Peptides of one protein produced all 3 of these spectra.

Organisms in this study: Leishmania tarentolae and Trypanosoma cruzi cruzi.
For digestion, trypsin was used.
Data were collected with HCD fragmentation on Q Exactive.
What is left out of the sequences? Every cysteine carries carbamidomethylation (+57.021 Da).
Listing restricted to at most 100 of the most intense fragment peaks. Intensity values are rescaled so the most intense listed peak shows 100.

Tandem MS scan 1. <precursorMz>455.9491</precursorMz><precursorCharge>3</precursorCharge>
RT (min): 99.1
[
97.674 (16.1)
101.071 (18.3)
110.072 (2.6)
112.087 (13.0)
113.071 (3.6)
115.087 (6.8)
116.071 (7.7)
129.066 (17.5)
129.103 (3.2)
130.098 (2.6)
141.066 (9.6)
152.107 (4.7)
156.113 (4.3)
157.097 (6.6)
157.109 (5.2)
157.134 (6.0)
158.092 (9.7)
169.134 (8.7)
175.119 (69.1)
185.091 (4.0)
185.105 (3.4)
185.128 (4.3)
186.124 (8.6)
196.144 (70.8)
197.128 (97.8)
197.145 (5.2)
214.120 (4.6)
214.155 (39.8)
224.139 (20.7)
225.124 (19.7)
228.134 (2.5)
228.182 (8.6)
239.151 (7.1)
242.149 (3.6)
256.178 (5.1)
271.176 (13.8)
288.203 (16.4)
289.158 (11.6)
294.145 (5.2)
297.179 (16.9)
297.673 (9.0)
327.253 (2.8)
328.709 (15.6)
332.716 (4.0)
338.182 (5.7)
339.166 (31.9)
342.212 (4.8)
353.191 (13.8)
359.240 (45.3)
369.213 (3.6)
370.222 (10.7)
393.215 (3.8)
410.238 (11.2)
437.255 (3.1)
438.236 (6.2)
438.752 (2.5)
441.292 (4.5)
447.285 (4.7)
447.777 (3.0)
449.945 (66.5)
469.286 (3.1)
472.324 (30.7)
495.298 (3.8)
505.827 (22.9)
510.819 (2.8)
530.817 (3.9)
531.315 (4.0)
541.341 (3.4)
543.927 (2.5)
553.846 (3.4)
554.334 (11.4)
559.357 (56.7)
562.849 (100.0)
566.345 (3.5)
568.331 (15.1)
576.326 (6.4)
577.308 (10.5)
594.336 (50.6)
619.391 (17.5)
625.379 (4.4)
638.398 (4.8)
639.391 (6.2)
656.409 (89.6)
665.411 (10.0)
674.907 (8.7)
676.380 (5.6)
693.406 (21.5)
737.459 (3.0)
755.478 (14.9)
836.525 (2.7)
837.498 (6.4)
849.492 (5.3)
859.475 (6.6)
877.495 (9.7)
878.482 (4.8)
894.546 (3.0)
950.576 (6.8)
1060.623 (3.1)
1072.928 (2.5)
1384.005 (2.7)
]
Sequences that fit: {"QLNVRVPSLALR": "very strong, 99%"}
Assignments: 101.071 is a1+, 112.087 is R-NH3 immonium, 157.097 is PS-CO internal, 157.109 is y1-H2O+, 157.134 is LA-CO internal, 158.092 is y1-NH3+, 169.134 is VP-CO internal, 175.119 is y1+, 185.091 is PS internal, 185.128 is LA internal, 186.124 is NV-CO internal, 197.128 is VP internal, 214.120 is NV internal, 214.155 is a2+, 224.139 is b2-H2O+, 225.124 is b2-NH3+, 228.134 is LN internal, 228.182 is VR-CO internal, 242.149 is b2+, 256.178 is VR internal, 271.176 is y2-NH3+, 288.203 is y2+, 297.179 is b5-H2O++, 297.673 is b5-NH3++, 328.709 is y6++, 338.182 is b3-H2O+, 339.166 is b3-NH3+, 342.212 is y3-NH3+, 359.240 is y3+, 369.213 is PSLA internal, 370.222 is NVR internal, 437.255 is b4-H2O+, 438.236 is b4-NH3+, 438.752 is b8-H2O++, 447.285 is y8-H2O++, 447.777 is y8-NH3++, 449.945 is precursor-H2O+++, 469.286 is NVRV internal, 472.324 is y4+, 495.298 is b9-H2O++, 505.827 is y9++, 530.817 is b10-H2O++, 531.315 is b10-H2O++ isotope, 541.341 is y5-H2O+, 553.846 is y10-H2O++, 554.334 is y10-NH3++, 559.357 is y5+, 562.849 is y10++, 594.336 is b5-NH3+, 619.391 is y11++, 638.398 is y6-H2O+, 656.409 is y6+, 693.406 is b6-NH3+, 755.478 is y7+, 877.495 is b8-NH3+, 894.546 is y8-NH3+, 1060.623 is b10-H2O+

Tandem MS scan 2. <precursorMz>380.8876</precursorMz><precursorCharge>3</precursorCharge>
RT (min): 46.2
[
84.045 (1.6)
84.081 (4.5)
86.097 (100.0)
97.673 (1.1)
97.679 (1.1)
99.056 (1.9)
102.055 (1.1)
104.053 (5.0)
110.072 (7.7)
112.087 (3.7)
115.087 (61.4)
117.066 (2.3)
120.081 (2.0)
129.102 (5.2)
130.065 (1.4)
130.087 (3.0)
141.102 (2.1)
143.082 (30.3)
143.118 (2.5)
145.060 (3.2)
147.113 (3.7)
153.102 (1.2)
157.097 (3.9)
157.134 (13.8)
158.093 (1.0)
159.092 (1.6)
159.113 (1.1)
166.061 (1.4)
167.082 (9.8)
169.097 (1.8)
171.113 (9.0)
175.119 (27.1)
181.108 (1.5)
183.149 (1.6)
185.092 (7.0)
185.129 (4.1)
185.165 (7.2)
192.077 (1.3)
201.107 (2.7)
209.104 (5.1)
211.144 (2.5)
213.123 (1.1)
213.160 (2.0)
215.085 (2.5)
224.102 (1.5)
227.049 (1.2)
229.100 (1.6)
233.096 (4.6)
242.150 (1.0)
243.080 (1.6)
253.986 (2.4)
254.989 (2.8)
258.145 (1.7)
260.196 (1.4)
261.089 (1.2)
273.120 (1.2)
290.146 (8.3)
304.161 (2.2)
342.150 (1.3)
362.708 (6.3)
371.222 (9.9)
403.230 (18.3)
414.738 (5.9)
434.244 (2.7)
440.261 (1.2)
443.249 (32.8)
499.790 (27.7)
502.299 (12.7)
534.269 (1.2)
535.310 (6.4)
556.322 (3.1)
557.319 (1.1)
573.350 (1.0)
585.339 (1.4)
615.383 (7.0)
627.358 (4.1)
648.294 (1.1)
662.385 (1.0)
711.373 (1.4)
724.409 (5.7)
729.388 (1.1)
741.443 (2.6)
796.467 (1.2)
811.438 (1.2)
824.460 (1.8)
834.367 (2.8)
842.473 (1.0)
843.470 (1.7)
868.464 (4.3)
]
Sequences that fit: {"AALGSPALRER": "very strong, 99%"}
Assignments: 84.045 is E-H2O immonium, 86.097 is L/I immonium, 102.055 is E immonium, 112.087 is R-NH3 immonium, 115.087 is a2+, 117.066 is GS-CO internal, 141.102 is PA-CO internal, 143.082 is b2+, 143.118 is LG-CO internal, 145.060 is GS internal, 157.097 is SP-CO internal, 157.134 is AL-CO internal, 158.093 is y1-NH3+, 167.082 is SP-H2O internal, 169.097 is PA internal, 171.113 is LG internal, 175.119 is y1+, 185.092 is SP internal, 185.129 is AL internal, 242.150 is ALG internal, 258.145 is LGS internal, 304.161 is y2+, 362.708 is y6-NH3++, 371.222 is y6++, 414.738 is y7++, 434.244 is y8-H2O++, 443.249 is y8++, 499.790 is y9++, 535.310 is y10++, 556.322 is y4-NH3+, 573.350 is y4+, 627.358 is y5-NH3+, 724.409 is y6-NH3+, 741.443 is y6+, 811.438 is y7-NH3+, 868.464 is y8-NH3+

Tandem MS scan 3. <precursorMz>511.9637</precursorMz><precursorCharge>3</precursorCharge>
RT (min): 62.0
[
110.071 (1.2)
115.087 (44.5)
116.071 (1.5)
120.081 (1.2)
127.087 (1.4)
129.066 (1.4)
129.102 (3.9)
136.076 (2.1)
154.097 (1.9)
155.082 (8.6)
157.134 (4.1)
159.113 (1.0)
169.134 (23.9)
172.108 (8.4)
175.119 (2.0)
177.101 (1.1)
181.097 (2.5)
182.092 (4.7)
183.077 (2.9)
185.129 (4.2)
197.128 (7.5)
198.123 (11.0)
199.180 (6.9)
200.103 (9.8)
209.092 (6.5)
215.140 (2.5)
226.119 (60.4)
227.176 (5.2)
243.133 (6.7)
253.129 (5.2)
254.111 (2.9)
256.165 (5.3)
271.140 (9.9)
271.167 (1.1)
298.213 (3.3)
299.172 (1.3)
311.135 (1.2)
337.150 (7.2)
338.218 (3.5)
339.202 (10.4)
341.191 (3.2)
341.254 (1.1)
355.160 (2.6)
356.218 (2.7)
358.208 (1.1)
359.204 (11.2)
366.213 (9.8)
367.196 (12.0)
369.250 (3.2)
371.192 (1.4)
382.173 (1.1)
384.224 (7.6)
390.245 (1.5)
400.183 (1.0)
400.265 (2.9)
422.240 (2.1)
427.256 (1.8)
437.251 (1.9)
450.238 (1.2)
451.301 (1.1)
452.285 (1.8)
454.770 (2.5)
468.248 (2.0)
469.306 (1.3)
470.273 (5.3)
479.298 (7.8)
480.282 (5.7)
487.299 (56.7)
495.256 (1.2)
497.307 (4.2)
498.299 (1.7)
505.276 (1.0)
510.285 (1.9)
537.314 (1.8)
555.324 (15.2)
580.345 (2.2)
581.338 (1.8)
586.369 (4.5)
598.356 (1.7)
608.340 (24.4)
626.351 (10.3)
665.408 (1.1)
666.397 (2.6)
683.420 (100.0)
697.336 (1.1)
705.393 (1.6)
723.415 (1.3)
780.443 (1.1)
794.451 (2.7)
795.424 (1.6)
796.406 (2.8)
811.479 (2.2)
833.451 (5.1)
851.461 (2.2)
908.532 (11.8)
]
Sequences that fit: {"QAALLEPQPVPSRK": "very strong, 99%"}
Assignments: 129.102 is y1-H2O+, 157.134 is AL-CO internal, 169.134 is PV-CO internal, 172.108 is a2+, 182.092 is b2-H2O+, 183.077 is b2-NH3+, 185.129 is AL internal, 197.128 is PV internal, 198.123 is PQ-CO internal, 199.180 is LL-CO internal, 200.103 is b2+, 215.140 is LE-CO internal, 226.119 is PQ internal, 227.176 is LL internal, 243.133 is LE internal, 253.129 is b3-H2O+, 254.111 is b3-NH3+, 256.165 is AAL internal, 271.140 is b3+, 298.213 is ALL internal, 337.150 is EPQ-H2O internal, 341.191 is PSR internal, 355.160 is EPQ internal, 356.218 is LLE internal, 366.213 is b4-H2O+, 367.196 is b4-NH3+, 369.250 is AALL internal, 384.224 is b4+, 390.245 is y3+, 422.240 is PQPV internal, 427.256 is ALLE internal, 454.770 is y8++, 468.248 is LEPQ internal, 470.273 is y4-NH3+, 479.298 is b5-H2O+, 480.282 is b5-NH3+, 487.299 is y4+, 497.307 is b5+, 510.285 is y9-H2O++, 537.314 is PVPSR internal, 586.369 is y5+, 598.356 is a6+, 608.340 is b6-H2O+, 626.351 is b6+, 665.408 is y6-H2O+, 666.397 is y6-NH3+, 683.420 is y6+, 705.393 is b7-H2O+, 794.451 is y7-NH3+, 811.479 is y7+, 833.451 is b8-H2O+, 851.461 is b8+, 908.532 is y8+

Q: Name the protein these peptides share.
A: Uncharacterized protein (LtaPh_2214500, A0A640KHV4, Leishmania tarentolae).

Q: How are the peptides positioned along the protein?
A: QLNVRVPSLALR (141-152), AALGSPALRER (153-163), QAALLEPQPVPSRK (302-315).

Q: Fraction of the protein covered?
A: Covered: 37 of 445 residues = 8%.